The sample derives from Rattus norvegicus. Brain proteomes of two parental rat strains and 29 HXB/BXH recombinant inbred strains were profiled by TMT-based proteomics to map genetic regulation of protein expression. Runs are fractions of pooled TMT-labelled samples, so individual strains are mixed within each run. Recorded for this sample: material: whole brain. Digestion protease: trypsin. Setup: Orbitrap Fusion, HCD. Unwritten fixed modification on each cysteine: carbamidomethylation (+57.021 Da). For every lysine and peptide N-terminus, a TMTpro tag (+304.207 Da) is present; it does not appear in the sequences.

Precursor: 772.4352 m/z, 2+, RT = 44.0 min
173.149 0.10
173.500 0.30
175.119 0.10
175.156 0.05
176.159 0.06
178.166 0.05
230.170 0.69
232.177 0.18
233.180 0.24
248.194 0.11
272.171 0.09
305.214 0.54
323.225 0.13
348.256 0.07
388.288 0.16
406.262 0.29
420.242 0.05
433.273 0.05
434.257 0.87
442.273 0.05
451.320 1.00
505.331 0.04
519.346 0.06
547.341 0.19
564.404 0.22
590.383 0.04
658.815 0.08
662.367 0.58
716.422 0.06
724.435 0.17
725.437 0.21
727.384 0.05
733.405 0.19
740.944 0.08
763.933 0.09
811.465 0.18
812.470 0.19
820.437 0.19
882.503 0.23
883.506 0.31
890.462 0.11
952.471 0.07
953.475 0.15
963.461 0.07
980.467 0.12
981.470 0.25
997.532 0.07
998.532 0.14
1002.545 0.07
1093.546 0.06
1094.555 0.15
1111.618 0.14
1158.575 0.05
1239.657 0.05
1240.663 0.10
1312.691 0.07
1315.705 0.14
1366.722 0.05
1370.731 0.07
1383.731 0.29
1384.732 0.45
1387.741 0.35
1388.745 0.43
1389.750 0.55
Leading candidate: ELDASCIK 0.80; or EIDASCIK 0.20
The sequence fits with Ile and with Leu.
Observed mass: 1542.856 Da
Peak annotations, assuming the first:
- y(1), 451.320
- b(1), 434.257
- b(3), 662.367
- whole tag, 305.214
- a(1), 406.262
- y(5), 882.503
- y(2), 564.404
- b(5), 820.437
- b(4), 733.405
- b(2), 547.341
- y(4), 811.465
- y(3), 724.435
- b(6), 980.467
- a(6), 952.471
- y(6), 997.532
- b(7), 1093.546
- a(2), 519.346